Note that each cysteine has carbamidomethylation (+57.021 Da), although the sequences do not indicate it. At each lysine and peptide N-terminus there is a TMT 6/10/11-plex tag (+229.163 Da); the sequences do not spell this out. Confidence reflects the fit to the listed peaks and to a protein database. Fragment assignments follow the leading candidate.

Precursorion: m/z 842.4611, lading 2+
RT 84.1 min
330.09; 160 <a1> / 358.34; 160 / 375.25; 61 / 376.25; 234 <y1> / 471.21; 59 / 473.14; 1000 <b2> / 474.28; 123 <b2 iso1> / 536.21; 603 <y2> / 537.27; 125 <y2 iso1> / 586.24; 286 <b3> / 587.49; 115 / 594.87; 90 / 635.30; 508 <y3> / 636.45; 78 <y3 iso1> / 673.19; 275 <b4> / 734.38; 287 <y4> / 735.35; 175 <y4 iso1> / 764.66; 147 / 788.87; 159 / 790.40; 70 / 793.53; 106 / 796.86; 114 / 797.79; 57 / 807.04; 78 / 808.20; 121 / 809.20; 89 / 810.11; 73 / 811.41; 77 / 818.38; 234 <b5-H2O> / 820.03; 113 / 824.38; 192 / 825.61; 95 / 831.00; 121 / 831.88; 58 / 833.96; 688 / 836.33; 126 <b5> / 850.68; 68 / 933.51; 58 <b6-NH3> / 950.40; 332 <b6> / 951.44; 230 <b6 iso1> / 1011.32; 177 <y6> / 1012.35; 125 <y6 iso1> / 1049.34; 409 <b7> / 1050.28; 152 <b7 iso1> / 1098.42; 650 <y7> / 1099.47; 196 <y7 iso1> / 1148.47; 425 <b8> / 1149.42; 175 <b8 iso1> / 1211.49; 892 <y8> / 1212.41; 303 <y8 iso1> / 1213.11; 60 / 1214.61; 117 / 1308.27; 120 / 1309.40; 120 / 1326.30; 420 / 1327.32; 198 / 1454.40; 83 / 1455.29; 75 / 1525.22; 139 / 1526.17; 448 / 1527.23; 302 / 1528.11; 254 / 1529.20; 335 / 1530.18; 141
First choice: QDISYNVVCK
Probability correct: 0.99
Modified residues: only the fixed ones | Chemical formula: C68[13C]8H124N16[15N]2O22S | Precursor error: +0.5 ppm | Cleavages seen: 8 of 9 | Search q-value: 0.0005 | Residues whose order the peaks leave open: Q1-D2

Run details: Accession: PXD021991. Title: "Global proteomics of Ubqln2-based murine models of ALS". Species in the dataset: Homo sapiens and Mus musculus. The study asks how loss or mutation of the proteasome shuttle UBQLN2, linked to familial ALS/FTD, changes the proteome of mouse neural tissue. This dataset is one TMT10-plex of hippocampus from Ubqln2 knockout and wild-type littermate male mice. It was split into 12 high-pH reversed-phase fractions, each analysed by SPS-MS3. Digestion: trypsin. Fragment ions were generated by CID. MS2 resolution: low (0.5 m/z tolerance).